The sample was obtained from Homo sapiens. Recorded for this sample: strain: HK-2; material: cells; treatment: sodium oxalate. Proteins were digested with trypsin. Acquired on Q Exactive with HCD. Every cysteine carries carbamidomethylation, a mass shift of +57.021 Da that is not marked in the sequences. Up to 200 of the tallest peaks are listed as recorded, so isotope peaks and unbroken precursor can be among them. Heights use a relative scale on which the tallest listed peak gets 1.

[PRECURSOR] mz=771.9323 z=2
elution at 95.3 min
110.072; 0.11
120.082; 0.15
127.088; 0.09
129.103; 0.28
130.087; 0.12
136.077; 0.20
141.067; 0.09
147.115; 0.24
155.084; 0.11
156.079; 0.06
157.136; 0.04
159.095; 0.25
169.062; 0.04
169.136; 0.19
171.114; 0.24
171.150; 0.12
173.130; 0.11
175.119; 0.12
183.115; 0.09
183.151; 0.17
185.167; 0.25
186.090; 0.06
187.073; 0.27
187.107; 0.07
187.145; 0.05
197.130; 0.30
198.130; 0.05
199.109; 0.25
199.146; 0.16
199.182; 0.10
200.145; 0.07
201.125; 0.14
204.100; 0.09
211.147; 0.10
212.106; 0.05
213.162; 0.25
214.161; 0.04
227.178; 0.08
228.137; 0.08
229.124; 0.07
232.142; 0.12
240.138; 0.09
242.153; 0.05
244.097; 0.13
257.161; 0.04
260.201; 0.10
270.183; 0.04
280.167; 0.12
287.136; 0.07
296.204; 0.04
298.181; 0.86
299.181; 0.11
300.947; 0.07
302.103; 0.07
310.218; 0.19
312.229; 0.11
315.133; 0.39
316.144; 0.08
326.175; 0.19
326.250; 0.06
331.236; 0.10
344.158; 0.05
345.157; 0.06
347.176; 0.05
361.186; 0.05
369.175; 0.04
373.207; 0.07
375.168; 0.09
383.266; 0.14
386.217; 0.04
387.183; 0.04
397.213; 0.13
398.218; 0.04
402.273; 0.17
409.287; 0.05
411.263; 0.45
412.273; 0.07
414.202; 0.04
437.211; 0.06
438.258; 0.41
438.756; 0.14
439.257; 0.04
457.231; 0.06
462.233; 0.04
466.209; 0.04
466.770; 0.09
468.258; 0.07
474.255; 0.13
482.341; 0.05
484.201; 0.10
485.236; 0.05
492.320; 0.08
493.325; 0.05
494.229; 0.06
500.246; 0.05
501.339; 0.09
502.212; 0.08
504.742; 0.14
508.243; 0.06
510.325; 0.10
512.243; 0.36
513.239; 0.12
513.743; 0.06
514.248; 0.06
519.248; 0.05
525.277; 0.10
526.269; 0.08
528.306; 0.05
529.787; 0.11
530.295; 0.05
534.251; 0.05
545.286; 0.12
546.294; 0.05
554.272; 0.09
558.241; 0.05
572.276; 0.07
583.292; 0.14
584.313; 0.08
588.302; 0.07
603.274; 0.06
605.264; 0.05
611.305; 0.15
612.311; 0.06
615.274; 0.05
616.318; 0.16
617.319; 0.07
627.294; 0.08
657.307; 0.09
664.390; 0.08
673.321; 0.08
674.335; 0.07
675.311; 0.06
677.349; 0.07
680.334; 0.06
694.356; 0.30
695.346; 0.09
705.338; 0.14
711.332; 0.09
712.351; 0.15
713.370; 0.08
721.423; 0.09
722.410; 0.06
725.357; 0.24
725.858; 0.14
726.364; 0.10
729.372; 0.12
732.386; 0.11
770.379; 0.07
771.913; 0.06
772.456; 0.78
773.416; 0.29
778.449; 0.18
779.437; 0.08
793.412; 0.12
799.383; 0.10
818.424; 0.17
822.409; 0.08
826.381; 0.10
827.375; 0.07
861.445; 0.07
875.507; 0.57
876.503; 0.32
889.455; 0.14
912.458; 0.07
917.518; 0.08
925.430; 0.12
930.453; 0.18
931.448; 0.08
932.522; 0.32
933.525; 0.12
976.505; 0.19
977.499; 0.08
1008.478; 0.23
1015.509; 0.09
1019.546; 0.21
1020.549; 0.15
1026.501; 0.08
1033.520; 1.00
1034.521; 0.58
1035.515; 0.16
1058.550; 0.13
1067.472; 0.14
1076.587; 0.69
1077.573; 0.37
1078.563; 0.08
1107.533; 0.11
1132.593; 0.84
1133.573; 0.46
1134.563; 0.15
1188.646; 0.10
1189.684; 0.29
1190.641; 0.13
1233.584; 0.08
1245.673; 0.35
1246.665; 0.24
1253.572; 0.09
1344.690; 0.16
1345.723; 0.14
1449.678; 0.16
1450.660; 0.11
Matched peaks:
175.12	y1 +R
232.14	y2 +G
361.19	y3 +E
705.34	y6 +CAL
818.42	y7 +L
889.46	y8 +A
976.51	y9 +S
1033.52	y10 +G
1132.59	y11 +V
1245.67	y12 +I
199.11	b2 +TP
298.18	b3 +V
411.26	b4 +I
510.33	b5 +V
344.16	y3-NH3
1015.51	y10-H2O
280.17	b3-H2O
492.32	b5-H2O
171.11	a2
270.18	a3
383.27	a4
482.34	a5
312.23	VIV internal
409.29	PVIV internal
299.18	b3 isotope
1034.52	y10 isotope
Ranking:
1) TPVIVGSALCALEGR (high)
PTMs: only the fixed ones | Formula: C66H115N19O21S | Theoretical neutral mass: 1541.8236 Da | Precursor error: +17.2 ppm | Intensity explained: 23% | From protein: Elongation factor Tu, mitochondrial (TUFM, P49411) | Protein positions: 216-230 | Taxon: Homo sapiens | Neutral mass: 1541.850 Da | Specificity: one end was not made by the enzyme | Residues the ladder does not order: T1-P2, C10-L12